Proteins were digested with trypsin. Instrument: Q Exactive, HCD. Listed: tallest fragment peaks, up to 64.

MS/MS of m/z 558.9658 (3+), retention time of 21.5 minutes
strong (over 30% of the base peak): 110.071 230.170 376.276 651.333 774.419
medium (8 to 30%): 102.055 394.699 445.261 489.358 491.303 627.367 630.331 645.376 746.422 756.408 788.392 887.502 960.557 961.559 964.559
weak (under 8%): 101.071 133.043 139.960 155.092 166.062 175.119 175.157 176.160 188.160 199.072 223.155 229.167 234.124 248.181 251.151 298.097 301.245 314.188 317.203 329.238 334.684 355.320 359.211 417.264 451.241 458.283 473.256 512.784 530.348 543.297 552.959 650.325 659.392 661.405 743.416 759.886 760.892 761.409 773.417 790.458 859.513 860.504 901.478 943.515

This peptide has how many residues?
Residues: 10.

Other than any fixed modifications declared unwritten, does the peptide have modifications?
Yep: a TMT 6/10/11-plex tag on the N-terminus, carbamidomethylation on C8 and a TMT 6/10/11-plex tag on K10.

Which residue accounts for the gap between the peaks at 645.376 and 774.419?
The residue mass of glutamate (E) is 129.043, which matches the gap of 129.043.

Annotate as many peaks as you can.
376.276 -> y1; 491.303 -> y2; 651.333 -> y3; 788.392 -> y4; 394.699 -> y4++; 901.478 -> y5; 451.241 -> y5++; 317.203 -> b1; 445.261 -> b2; 645.376 -> b4; 774.419 -> b5; 887.502 -> b6; 512.784 -> b7++; 627.367 -> b4-H2O; 756.408 -> b5-H2O; 417.264 -> a2; 530.348 -> a3; 746.422 -> a5; 859.513 -> a6; 552.959 -> precursor-H2O+++; 223.155 -> int. LH-CO; 251.151 -> int. LH; 298.097 -> int. HC[+57.0215]; 101.071 -> immonium Q; 102.055 -> immonium E; 110.071 -> immonium H; 133.043 -> immonium C(cam); 230.170 -> intact tag

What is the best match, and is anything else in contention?
[+229.1629]-SQLSELHC[+57.0215]DK[+229.1629]
Match confidence: 0.99
Alternative assignments: n/a

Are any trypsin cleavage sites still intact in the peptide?
The peptide contains none.

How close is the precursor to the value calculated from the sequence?
Using the theoretical m/z of 558.9677, one obtains an error of -3.4 ppm.

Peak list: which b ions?
b1, b2, b4, b5, b6 and b7.